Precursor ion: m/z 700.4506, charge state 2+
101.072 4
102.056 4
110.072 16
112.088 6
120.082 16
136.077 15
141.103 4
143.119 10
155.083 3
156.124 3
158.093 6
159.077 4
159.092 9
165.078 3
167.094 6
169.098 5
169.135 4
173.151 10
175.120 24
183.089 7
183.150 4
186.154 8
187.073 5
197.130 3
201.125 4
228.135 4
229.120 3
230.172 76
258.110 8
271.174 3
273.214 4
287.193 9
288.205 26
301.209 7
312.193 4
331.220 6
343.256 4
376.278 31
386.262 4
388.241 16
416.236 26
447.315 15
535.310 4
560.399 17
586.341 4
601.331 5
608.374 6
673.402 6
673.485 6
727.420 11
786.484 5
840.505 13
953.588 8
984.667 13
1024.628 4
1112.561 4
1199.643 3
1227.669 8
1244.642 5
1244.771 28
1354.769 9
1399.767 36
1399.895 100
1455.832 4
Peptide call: (+229.16)-GQ(+0.98)PTLILAK(+229.16) (very high)
Formula: C59[13C]8H116N12[15N]2O17
Precursor mass error: +1.0 ppm
Explained intensity: 48%
Backbone bonds with an ion: 6 of 8
Source protein: Pyruvate dehydrogenase E1 component (pdhA, Q59097)
Location: 387-395
Measured neutral mass: 1398.887 Da
Order not shown by the fragments: P3-L5
Fragment annotation:
p: 1399.895
tag ion: 230.172
y1: 376.278
b2: 416.236
y3: 560.399
a2: 388.241
y2: 447.315
b6: 840.505
y7: 984.667
b5: 727.420
b1: 287.193
b7: 953.588
y4: 673.485
int(PTL): 312.193
b8: 1024.628

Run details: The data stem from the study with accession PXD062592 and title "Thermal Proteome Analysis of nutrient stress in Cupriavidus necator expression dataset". The sample was taken from Cupriavidus necator H16. Proteolysis was carried out with trypsin. The data come from Q Exactive. Processing: isotope clusters collapsed and converted to charge 1; other peaks left as measured.